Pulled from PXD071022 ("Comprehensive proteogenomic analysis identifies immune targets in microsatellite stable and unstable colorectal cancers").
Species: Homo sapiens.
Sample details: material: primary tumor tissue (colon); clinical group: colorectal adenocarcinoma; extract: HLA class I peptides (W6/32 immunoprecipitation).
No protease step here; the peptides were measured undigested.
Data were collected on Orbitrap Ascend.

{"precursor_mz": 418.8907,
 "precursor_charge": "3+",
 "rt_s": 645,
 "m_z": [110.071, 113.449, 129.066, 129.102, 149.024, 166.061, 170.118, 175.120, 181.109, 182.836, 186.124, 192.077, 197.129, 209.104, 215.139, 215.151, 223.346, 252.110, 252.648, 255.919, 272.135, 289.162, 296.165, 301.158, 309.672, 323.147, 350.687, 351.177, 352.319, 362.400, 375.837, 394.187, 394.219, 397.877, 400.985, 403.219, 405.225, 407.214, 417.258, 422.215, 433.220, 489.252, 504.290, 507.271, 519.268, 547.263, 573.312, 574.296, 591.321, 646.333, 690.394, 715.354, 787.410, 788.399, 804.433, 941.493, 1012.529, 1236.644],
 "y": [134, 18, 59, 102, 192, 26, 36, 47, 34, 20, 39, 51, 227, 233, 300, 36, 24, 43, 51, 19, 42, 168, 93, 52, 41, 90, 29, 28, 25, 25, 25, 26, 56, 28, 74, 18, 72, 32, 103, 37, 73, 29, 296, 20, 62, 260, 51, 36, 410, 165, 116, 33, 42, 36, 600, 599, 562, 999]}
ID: EIAHNVSSKNR (almost certain)
Modified residues: none
Monoisotopic mass: 1253.6476 Da
Precursor mass error: +2.1 ppm
Bond coverage: 9 of 10
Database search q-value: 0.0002
Source protein: Large ribosomal subunit protein eL32 (RPL32, P62910)
Protein's organism: Homo sapiens
Observed mass: 1253.650 Da
Order not shown by the fragments: E1-I2
Peak assignments: imm H at 110.071, y1 at 175.120, internal AH-28 at 181.109, internal AH at 209.104, a2 at 215.139, internal HN at 252.110, y4^2 at 252.648, y2-17 at 272.135, y2 at 289.162, y5^2 at 296.165, internal AHN at 323.147, internal HNV at 351.177, y3 at 417.258, internal AHNV at 422.215, b4-18 at 433.220, y4 at 504.290, b5-18 at 547.263, y5-18 at 573.312, y5-17 at 574.296, y5 at 591.321, b6-18 at 646.333, y6 at 690.394, y7-17 at 787.410, y7 at 804.433, y8 at 941.493, y9 at 1012.529